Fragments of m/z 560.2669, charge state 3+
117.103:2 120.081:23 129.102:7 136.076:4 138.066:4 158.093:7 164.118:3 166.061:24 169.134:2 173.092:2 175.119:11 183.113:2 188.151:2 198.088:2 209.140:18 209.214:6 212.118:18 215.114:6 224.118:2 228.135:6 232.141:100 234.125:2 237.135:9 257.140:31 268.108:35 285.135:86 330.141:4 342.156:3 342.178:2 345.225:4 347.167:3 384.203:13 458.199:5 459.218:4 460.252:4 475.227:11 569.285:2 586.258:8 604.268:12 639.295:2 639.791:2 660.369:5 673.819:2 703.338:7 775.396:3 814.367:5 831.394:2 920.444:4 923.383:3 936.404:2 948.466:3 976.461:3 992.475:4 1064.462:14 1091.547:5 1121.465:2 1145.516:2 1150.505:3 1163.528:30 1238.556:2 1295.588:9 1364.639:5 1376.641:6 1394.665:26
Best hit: no peptide assigned
Observed mass: 1677.779 Da

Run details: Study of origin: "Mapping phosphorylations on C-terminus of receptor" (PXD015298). Recorded for this sample: organism: Spodoptera frugiperda; extract: in-gel tryptic digest. Digestion was done with trypsin. Acquired on Q Exactive HF. Fragment m/z values are singly charged equivalents where a charge could be assigned, and as recorded otherwise.